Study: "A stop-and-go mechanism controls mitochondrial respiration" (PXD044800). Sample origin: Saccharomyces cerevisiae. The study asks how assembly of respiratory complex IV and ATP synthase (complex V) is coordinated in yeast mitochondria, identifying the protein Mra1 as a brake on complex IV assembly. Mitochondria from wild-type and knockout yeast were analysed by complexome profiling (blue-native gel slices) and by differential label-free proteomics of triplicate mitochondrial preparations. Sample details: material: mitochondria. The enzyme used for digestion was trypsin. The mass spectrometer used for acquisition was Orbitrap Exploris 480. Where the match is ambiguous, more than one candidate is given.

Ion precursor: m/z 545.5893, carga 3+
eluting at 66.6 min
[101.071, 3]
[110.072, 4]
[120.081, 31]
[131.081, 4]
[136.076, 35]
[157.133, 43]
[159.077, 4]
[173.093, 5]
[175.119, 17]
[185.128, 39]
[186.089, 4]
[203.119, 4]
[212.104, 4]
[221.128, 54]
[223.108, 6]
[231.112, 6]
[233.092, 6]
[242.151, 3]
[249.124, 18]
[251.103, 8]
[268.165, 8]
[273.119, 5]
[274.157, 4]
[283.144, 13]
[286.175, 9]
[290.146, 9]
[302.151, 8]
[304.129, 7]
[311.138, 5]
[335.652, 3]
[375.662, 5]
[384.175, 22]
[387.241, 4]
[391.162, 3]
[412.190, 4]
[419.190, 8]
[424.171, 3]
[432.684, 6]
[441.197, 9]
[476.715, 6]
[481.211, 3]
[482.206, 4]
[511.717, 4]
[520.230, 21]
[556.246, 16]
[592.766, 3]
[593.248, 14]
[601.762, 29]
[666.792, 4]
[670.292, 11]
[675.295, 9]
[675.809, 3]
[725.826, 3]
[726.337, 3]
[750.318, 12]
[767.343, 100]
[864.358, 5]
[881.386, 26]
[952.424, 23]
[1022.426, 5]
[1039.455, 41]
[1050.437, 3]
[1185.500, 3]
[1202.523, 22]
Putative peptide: LATFYSANPNHEDR [99%]
Elemental formula: C71H103N21O24
Intensity explained: 92%
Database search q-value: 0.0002
Taxon: Saccharomyces cerevisiae
Order not shown by the fragments: L1-A2
Fragment assignments: 110.072 (H immonium) | 120.081 (F immonium) | 131.081 (internal SA-CO) | 136.076 (Y immonium) | 157.133 (a2) | 159.077 (internal SA) | 173.093 (internal AT) | 175.119 (y1) | 185.128 (b2) | 186.089 (internal AN) | 212.104 (internal NP) | 221.128 (internal TF-CO) | 223.108 (internal YS-CO) | 231.112 (internal TF-H2O) | 233.092 (internal YS-H2O) | 249.124 (internal TF) | 251.103 (internal YS) | 268.165 (b3-H2O) | 273.119 (y2-NH3) | 283.144 (internal FY-CO) | 286.175 (b3) | 290.146 (y2) | 311.138 (internal FY) | 335.652 (y5++) | 375.662 (y6-NH3++) | 384.175 (y6++) | 412.190 (internal TFY) | 419.190 (y3) | 432.684 (y7-NH3++) | 441.197 (y7++) | 476.715 (y8++) | 511.717 (y9-NH3++) | 520.230 (y9++) | 556.246 (y4) | 593.248 (y10-NH3++) | 601.762 (y10++) | 670.292 (y5) | 675.295 (y11++) | 725.826 (y12++) | 750.318 (y6-NH3) | 767.343 (y6) | 864.358 (y7-NH3) | 881.386 (y7) | 952.424 (y8) | 1022.426 (y9-NH3) | 1039.455 (y9) | 1185.500 (y10-NH3) | 1202.523 (y10)